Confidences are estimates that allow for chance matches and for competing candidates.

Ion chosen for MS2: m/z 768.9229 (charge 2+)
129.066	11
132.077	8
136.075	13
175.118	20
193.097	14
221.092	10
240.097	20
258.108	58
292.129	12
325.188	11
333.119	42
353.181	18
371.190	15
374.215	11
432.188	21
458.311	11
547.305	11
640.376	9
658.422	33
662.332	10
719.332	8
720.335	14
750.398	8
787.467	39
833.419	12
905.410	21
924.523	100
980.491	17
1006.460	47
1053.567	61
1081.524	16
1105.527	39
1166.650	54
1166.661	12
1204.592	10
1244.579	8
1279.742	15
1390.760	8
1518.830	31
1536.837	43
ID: EQILEHESIGLLR
Conf.: possible, 60%
Other candidates: EQILEHESLGLLR [unlikely, 35%]
The I/L forms fit the peaks equally well.
Matched peaks under the best match: 175.118 is y1, 458.311 is y4, 658.422 is y6, 787.467 is y7, 924.523 is y8, 1053.567 is y9, 1166.650 is y10, 1279.742 is y11, 640.376 is y11^2, 258.108 is b2, 371.190 is b3, 1390.760 is y12-NH3, 240.097 is b2-H2O, 353.181 is b3-H2O, 1536.837 is precursor

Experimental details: The peptides come from proteins digested with trypsin. Spectrometer: Orbitrap Fusion Lumos.